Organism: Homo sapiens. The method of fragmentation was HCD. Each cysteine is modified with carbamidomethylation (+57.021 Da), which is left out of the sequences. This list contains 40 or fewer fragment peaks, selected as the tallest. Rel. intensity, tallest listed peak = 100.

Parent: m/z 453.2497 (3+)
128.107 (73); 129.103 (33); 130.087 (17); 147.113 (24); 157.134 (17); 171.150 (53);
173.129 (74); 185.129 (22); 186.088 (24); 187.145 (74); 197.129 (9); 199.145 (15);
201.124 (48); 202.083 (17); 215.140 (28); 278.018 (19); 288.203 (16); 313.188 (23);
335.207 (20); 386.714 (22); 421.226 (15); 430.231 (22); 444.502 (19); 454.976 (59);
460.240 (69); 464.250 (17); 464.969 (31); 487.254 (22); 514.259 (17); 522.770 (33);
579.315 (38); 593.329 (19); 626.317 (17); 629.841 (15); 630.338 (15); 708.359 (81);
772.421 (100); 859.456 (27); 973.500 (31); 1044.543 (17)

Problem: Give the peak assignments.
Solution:
- 147.113: y1
- 460.240: y4
- 772.421: y7
- 386.714: y7++
- 859.456: y8
- 430.231: y8++
- 973.500: y9
- 487.254: y9++
- 1044.543: y10
- 522.770: y10++
- 579.315: y11++
- 629.841: y12++
- 201.124: b2
- 129.103: y1-H2O
- 130.087: y1-NH3
- 421.226: y8-H2O++
- 514.259: y10-NH3++
- 173.129: a2
- 157.134: internal-IA-CO
- 185.129: internal-IA
- 186.088: internal-AN
- 187.145: internal-TI-CO
- 197.129: internal-TI-H2O
- 202.083: internal-NS
- 215.140: internal-TI
- 313.188: internal-PSK
- 626.317: internal-PSKPSE
- 630.338: y12++ M+1

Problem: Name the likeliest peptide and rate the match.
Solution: {"VTIANSPSKPSEK": "99%"}

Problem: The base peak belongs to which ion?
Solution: m/z 772.421 represents y7, namely the last 7 residues (PSKPSEK), charge 1+.

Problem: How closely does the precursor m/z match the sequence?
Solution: m/z (calc) = 453.2489; error = +1.7 ppm.